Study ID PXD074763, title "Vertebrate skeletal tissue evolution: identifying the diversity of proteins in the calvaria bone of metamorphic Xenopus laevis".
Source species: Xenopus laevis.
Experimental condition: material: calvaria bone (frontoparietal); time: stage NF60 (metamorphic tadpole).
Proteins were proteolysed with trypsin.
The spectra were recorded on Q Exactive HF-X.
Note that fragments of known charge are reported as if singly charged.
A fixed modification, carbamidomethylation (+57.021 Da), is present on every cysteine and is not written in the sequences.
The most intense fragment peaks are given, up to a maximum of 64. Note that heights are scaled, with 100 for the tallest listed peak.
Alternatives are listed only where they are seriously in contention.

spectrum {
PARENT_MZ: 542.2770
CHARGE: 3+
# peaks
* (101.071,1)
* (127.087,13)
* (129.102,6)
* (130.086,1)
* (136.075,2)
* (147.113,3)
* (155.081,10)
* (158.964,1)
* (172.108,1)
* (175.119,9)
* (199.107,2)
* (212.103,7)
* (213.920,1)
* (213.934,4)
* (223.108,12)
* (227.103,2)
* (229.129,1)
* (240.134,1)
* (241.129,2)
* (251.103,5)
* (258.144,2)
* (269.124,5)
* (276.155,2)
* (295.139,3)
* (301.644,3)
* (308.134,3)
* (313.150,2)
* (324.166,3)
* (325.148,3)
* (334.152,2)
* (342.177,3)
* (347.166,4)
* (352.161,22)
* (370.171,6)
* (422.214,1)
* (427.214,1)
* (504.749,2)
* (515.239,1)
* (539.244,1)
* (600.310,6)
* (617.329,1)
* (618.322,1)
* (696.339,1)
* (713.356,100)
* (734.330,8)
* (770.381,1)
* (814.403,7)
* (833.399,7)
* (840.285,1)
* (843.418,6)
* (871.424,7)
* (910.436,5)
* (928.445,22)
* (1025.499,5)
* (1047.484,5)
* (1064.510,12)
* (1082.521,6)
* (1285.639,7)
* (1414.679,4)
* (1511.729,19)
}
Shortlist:
1. IPEGQEKPEAAAQEK: 90%
Chemical formula: C69H113N19O26; Monoisotopic mass: 1623.8104 Da; Intensity explained: 15%; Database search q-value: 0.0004; Order not shown by the fragments: G4-K7, P8-E9, A10-Q13
Peak annotations: 101.071 is imm(Q); 129.102 is y1-H2O; 130.086 is y1-NH3; 147.113 is y1; 258.144 is y2-H2O; 276.155 is y2; 422.214 is y8^2; 504.749 is b9^2; 617.329 is y6; 843.418 is y8; 1285.639 is y12; 1414.679 is y13; 1511.729 is y14